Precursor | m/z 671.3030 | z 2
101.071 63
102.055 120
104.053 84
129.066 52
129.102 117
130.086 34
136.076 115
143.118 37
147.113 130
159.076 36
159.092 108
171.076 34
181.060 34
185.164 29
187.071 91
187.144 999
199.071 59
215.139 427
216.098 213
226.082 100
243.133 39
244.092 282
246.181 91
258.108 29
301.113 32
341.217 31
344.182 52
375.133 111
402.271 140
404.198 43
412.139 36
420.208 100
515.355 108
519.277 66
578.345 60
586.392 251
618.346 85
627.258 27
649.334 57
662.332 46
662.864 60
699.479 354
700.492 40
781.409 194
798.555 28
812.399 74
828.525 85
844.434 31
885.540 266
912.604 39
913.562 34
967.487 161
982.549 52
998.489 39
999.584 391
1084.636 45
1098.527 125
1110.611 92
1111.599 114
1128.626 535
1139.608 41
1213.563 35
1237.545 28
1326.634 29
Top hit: NEMWYVVSADK (0.90)
Matched intensity: 29%; Cleavages seen: 7 of 10; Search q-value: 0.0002; Residues the ladder does not order: N1-E2, S8-D10
Interpreted peaks:
101.071 63 ?
102.055 120 immonium E
104.053 84 immonium M
129.066 52 ?
129.102 117 y(1)-H2O
130.086 34 y(1)-NH3
136.076 115 immonium Y
143.118 37 ?
147.113 130 y(1)
159.076 36 ?
159.092 108 immonium W
171.076 34 ?
181.060 34 ?
185.164 29 ?
187.071 91 ?
187.144 999 ?
199.071 59 ?
215.139 427 ?
216.098 213 a(2)
226.082 100 b(2)-H2O
243.133 39 ?
244.092 282 b(2)
246.181 91 ?
258.108 29 ?
301.113 32 ?
341.217 31 ?
344.182 52 ?
375.133 111 b(3)
402.271 140 ?
404.198 43 ?
412.139 36 ?
420.208 100 y(4)
515.355 108 ?
519.277 66 y(5)
578.345 60 ?
586.392 251 ?
618.346 85 y(6)
627.258 27 ?
649.334 57 ?
662.332 46 ?
662.864 60 ?
699.479 354 ?
700.492 40 ?
781.409 194 y(7)
798.555 28 ?
812.399 74 ?
828.525 85 ?
844.434 31 ?
885.540 266 ?
912.604 39 ?
913.562 34 ?
967.487 161 y(8)
982.549 52 ?
998.489 39 ?
999.584 391 ?
1084.636 45 ?
1098.527 125 y(9)
1110.611 92 ?
1111.599 114 ?
1128.626 535 ?
1139.608 41 ?
1213.563 35 ?
1237.545 28 ?
1326.634 29 ?
Probably co-isolated: TLENGEIALGVVK [z=2] - b(2) (215.139) | y(2) (246.181) | b(3) (344.182) | y(4) (402.271) | y(5) (515.355) | y(6) (586.392) | y(7) (699.479) | y(9) (885.540) | y(10) (999.584) | y(11) (1128.626)

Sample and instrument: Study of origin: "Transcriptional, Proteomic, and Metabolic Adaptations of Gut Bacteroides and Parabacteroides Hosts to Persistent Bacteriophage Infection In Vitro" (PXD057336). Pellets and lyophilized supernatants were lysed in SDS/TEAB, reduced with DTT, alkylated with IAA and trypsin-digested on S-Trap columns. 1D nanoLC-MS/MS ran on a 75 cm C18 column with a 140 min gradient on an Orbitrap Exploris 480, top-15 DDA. Protein cleavage by trypsin. Fragmentation: HCD; instrument: Orbitrap Exploris 480.